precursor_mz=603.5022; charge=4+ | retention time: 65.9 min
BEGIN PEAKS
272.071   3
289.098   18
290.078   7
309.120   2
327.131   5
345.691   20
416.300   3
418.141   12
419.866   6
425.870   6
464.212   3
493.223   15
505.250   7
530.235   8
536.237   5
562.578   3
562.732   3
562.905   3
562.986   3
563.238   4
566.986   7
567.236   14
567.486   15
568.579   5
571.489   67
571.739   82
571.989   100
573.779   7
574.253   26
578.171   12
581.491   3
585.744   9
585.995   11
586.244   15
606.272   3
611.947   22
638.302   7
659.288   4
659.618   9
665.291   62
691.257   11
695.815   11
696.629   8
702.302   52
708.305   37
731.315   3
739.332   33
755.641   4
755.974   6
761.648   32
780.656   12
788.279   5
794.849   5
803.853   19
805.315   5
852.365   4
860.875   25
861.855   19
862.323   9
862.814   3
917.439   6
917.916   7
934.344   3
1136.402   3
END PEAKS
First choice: AGC[+57.0215]EC[+57.0215]LNESDEHGFDNC[+57.0215]LRK
ID confidence: 0.99
PTMs: carbamidomethylation on C3, carbamidomethylation on C5 and carbamidomethylation on C17
Calculated mass: 2409.9736 Da
Organism: Mus musculus
Observed mass: 2409.980 Da
Residues whose order the peaks leave open: G13-D15, N16-C17, L18-K20
Peak identities:
ion	m/z
b3	289.10
y5^2	345.69
y3	416.30
b4	418.14
y10^3	425.87
y11^3	464.21
y12^3	493.22
y8^2	505.25
y13^3	536.24
y18^4	571.49
y18^4 isotope	571.74
y18^4 2nd isotope	571.99
y9^2	573.78
y14^3	574.25
b5	578.17
y19^4	585.74
y19^4 isotope	586.00
y19^4 2nd isotope	586.24
y15^3	611.95
y10^2	638.30
y16^3	665.29
b6	691.26
y11^2	695.82
y17^3	708.31
y12^2	739.33
y18^3	761.65
y19^3	780.66
b7-NH3	788.28
y13-H2O^2	794.85
y13^2	803.85
y14-NH3^2	852.37
y14^2	860.88
b8	934.34
b10	1136.40

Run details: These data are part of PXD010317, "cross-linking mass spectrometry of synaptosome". This one is from Mus musculus. Cross-linking mass spectrometry with the MS-cleavable cross-linker DSSO was used to map protein-protein interactions and complex architecture in synaptosome and microsome fractions from mouse hippocampus and cerebellum. Each preparation was fractionated by strong cation exchange and the later, higher-charged fractions were analysed by LC-MS. Sample conditions: run type: fraction series; strain: C57BL/6; material: cerebellum; extract: synaptosome fraction; treatment: DSSO cross-linking; fraction: SCX fraction 18. Digestion of the proteins employed trypsin. Data were collected with CID fragmentation on LTQ Orbitrap Elite.